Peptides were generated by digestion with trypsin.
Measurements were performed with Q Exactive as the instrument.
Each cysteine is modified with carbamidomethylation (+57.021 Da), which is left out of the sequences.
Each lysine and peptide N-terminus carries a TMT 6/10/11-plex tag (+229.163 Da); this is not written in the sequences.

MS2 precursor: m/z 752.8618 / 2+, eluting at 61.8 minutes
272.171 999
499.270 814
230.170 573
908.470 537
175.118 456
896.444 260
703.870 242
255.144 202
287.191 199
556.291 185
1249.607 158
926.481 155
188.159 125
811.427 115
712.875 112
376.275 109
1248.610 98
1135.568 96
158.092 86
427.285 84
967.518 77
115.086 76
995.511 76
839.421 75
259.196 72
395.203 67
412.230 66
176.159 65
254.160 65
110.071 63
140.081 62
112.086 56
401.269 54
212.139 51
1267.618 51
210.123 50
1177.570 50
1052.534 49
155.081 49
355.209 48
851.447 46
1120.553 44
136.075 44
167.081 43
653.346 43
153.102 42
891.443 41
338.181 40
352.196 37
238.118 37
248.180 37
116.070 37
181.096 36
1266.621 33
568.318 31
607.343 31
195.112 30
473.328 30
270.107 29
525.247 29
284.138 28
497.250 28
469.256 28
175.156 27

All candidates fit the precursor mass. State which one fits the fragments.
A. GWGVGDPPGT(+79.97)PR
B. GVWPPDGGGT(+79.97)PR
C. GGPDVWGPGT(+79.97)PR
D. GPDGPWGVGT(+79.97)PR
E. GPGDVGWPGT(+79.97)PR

GPDGPWGVGT(+79.97)PR, listed as D. A count of matched b and y ions gives 5 for A, 5 for B, 6 for C, 10 for D and 6 for E.

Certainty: 0.99
Annotated peaks: 112.09 imm(R-NH3); 155.08 int. GP; 158.09 y(1)-NH3+; 175.12 y(1)+; 230.17 cleaved tag; 254.16 y(2)-H2O+; 255.14 y(2)-NH3+; 259.20 a(1)+; 270.11 int. PDG; 272.17 y(2)+; 284.14 int. PW; 287.19 b(1)+; 355.21 y(3)-H3PO4+; 412.23 y(4)-H3PO4+; 497.25 int. PWGVG; 499.27 b(3)+; 556.29 b(4)+; 568.32 y(6)-H3PO4+; 653.35 b(5)+; 703.87 precursor-H3PO4++; 811.43 a(6)+; 839.42 b(6)+; 851.45 y(8)-H3PO4+; 896.44 b(7)+; 908.47 y(9)-H3PO4+; 967.52 a(8)+; 995.51 b(8)+; 1052.53 b(9)+; 1120.55 y(11)-H3PO4+; 1135.57 b(10)-H3PO4+